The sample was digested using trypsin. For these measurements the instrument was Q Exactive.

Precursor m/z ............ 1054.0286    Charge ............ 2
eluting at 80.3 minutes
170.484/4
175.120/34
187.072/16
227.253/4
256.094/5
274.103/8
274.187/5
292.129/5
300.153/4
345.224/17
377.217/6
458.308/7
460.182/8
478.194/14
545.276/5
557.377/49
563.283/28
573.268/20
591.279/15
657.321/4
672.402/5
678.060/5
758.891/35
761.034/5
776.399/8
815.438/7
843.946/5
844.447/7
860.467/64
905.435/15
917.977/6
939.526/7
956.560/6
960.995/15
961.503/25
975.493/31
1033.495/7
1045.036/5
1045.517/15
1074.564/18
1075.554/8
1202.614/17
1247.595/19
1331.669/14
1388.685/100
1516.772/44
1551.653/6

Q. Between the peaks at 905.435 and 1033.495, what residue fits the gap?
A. The observed gap, 128.060, agrees with the residue mass of glutamine (Q), 128.059.

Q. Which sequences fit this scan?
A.
  GESFGIKGEQVDGMDVLAVR, probability 0.99

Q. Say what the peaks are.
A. y1 175.120, y2 274.187, y3 345.224, y4 458.308, y5 557.377, y6 672.402, y8 860.467, y9 975.493, y10 1074.564, y11 1202.614, y12 1331.669, y13 1388.685, y14 1516.772, y14 2+ 758.891, y15 2+ 815.438, y16 2+ 843.946, y18 2+ 960.995, b2 187.072, b3 274.103, b5 478.194, b6 591.279, b8 776.399, b9 905.435, b10 1033.495, b12 1247.595, b3-H2O 256.094, b5-H2O 460.182, b6-H2O 573.268, a6 563.283, p-NH3 2+ 1045.517, internal SFG 292.129, y16 2+ 13C 844.447, y18 2+ 13C 961.503

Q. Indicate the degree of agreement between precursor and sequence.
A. From the calculated m/z, 1054.0281, an error of +0.5 ppm follows.

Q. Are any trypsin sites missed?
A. Yes; the enzyme missed 1, after K7.

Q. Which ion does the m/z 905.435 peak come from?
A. m/z 905.435 corresponds to b9, i.e. the first 9 residues (GESFGIKGE), charge 1+.